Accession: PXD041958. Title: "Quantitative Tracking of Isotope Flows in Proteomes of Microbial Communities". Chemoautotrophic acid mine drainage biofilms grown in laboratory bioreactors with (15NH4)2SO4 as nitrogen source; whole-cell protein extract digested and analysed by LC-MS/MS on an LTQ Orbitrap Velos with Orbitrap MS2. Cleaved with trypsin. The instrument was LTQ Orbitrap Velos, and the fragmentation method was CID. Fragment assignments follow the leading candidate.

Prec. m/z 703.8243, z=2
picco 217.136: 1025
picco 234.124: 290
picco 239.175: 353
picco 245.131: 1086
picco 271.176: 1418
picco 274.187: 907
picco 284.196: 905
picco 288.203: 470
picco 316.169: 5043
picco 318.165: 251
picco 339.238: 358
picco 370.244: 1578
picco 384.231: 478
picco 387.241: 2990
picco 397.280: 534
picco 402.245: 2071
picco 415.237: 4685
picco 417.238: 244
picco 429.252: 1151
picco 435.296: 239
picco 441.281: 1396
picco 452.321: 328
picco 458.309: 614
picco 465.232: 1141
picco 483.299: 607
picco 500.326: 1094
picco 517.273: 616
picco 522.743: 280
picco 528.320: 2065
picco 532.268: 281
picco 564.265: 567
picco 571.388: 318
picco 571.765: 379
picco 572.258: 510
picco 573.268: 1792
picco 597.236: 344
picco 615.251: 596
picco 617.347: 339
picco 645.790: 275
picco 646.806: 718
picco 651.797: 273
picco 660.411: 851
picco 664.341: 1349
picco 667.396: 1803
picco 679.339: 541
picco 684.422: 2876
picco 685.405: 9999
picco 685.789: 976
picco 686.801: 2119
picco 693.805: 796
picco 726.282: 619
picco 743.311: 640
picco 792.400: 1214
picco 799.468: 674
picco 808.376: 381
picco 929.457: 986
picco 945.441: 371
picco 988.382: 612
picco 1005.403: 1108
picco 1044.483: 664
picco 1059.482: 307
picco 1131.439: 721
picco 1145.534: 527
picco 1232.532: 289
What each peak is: a2 = 234.12 | y2 = 274.19 | y3 = 402.25 | y7²⁺ = 465.23 | y4 = 517.27 | y8²⁺ = 522.74 | y9-H2O²⁺ = 564.27 | y9²⁺ = 573.27 | b5-H2O = 597.24 | b5 = 615.25 | y10²⁺ = 646.81 | y5 = 664.34 | b6-NH3 = 726.28 | b6 = 743.31 | y6 = 792.40 | y7 = 929.46 | b8-NH3 = 988.38 | b8 = 1005.40 | y8 = 1044.48 | y9 = 1145.53 | b10 = 1232.53
Rank 1: NFTN(deam)HQFDQVR (confidence 99%)
PTMs: deamidation on N4 | Molecular formula: C61H87N19O20 | Explained intensity: 24% | Bond coverage: 10 of 10 | Measured neutral mass: 1405.634 Da | Order taken from the database: none